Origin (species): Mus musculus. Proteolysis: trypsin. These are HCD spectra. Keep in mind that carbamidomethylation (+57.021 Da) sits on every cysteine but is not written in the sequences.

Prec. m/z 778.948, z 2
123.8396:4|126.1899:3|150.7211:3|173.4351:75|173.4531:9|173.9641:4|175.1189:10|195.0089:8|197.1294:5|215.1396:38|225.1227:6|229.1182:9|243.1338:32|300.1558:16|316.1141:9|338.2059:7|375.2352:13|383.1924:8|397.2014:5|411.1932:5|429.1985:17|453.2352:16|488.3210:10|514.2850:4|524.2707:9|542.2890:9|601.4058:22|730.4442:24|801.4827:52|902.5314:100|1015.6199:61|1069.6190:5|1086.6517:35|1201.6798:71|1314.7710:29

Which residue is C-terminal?
Arginine, written R.

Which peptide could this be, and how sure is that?
ELIDALTAEILSLR
Posterior probability: 99%

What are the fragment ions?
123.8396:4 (?)|126.1899:3 (?)|150.7211:3 (?)|173.4351:75 (?)|173.4531:9 (?)|173.9641:4 (?)|175.1189:10 (y1)|195.0089:8 (?)|197.1294:5 (?)|215.1396:38 (a2)|225.1227:6 (b2-H2O)|229.1182:9 (ID internal)|243.1338:32 (b2)|300.1558:16 (IDA internal)|316.1141:9 (?)|338.2059:7 (b3-H2O)|375.2352:13 (y3)|383.1924:8 (?)|397.2014:5 (?)|411.1932:5 (?)|429.1985:17 (?)|453.2352:16 (b4-H2O)|488.3210:10 (y4)|514.2850:4 (?)|524.2707:9 (b5-H2O)|542.2890:9 (?)|601.4058:22 (y5)|730.4442:24 (y6)|801.4827:52 (y7)|902.5314:100 (y8)|1015.6199:61 (y9)|1069.6190:5 (y10-NH3)|1086.6517:35 (y10)|1201.6798:71 (y11)|1314.7710:29 (y12)

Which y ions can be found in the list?
y1, y3, y4, y5, y6, y7, y8, y9, y10, y11 and y12.

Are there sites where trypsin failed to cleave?
There are none.

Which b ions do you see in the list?
b2.

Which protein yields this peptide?
Spindle and centriole-associated protein 1 (Spice1, Q8C804), residues 411 to 424.